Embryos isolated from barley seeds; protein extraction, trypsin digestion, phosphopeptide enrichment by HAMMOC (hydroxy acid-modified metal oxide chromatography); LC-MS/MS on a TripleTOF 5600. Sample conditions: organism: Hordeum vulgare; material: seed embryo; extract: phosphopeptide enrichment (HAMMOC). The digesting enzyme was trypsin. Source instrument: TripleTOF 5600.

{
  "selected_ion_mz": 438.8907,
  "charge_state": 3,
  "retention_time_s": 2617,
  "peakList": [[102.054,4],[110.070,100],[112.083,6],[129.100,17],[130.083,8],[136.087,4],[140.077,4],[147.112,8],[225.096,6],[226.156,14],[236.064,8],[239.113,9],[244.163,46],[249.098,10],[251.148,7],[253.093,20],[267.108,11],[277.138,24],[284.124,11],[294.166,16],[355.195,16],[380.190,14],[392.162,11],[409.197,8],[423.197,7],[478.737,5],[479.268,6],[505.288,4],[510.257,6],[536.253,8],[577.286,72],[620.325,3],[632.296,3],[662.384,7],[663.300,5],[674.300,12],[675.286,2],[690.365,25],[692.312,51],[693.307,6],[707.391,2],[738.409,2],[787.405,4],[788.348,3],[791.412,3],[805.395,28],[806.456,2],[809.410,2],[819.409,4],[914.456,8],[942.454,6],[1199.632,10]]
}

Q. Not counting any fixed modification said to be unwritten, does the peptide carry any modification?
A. No modification to report.

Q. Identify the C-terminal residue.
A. It is lysine (K).

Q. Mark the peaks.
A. 110.070 immonium H, 577.286 b5, 692.312 b6, 244.163 y2, 805.395 b7, 253.093 b2, 355.195 y3-H2O, 294.166 HR internal, 226.156 y2-H2O, 674.300 b6-H2O, 267.108 HE internal, 392.162 b3-NH3, 284.124 PAD internal, 1199.632 y10, 249.098 HE-H2O internal, 239.113 HE-CO internal, 409.197 b3, 914.456 a8, 147.112 y1, 536.253 b9(2+), 225.096 a2, 942.454 b8, 102.054 immonium E, 791.412 y7-H2O, 675.286 b6-NH3, 809.410 y7

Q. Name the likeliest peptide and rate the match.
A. DHRPADLHEPK (confidence 0.99)